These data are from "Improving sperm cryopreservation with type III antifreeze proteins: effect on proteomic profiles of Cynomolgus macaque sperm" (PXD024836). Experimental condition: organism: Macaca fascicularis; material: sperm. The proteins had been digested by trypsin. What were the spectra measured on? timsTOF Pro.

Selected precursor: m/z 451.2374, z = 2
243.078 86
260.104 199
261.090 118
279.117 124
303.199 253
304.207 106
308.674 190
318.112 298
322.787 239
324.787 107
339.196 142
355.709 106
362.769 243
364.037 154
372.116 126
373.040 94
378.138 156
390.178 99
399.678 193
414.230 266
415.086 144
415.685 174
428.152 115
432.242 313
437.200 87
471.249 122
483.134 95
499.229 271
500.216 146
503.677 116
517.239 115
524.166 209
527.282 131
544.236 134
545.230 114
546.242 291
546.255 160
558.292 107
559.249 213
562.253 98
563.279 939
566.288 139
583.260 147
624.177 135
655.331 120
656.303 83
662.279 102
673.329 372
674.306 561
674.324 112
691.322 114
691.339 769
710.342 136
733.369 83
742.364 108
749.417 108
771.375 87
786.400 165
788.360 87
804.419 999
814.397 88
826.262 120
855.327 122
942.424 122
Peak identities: 303.199 [y3+]; 432.242 [y4+]; 563.279 [y5+]; 691.339 [y6+]; 804.419 [y7+]; 339.196 [b3+]; 656.303 [b6+]; 414.230 [y4-H2O+]; 546.255 [y5-NH3+]; 673.329 [y6-H2O+]; 674.324 [y6-NH3+]; 786.400 [y7-H2O+]
Peptide: PIQMEGVK
Posterior probability: 0.99
Also possible: none close
PTMs: none
Matched intensity: 37%
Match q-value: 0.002
Specificity: one end was not made by the enzyme
Order not fixed by the main ion series: V7-K8